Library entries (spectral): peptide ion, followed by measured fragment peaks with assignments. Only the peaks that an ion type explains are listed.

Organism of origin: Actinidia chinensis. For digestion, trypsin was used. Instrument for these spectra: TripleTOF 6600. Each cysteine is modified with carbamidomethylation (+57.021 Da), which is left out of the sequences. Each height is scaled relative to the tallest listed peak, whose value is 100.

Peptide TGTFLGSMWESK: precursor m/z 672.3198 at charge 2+
120.080	6	imm(F)
159.074	6	b2
260.122	11	b3
363.192	6	y3
379.197	8	a4
389.180	8	b4-H2O
407.192	4	b4
492.278	8	a5
502.265	6	b5-H2O
520.278	6	b5
549.266	6	y4
559.281	4	b6-H2O
584.279	7	y10-H2O++
663.311	13	parent-H2O++
680.303	3	y5
767.344	16	y6
806.348	2	y7-H2O
824.360	100	y7
937.446	45	y8
1066.504	1	y9-H2O
1084.511	29	y9
1185.565	4	y10
1242.596	6	y11
Est. probability: 99%

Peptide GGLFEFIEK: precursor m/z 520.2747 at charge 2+
120.080	12	imm(F)
130.086	6	y1-NH3
147.116	8	y1
200.138	8	a3
228.138	12	b3
375.209	8	b4
463.257	10	y7++
504.245	8	b5
536.317	10	y4
647.329	4	y5-H2O
665.352	79	y5
764.403	4	b7
812.414	100	y6
Est. probability: 99%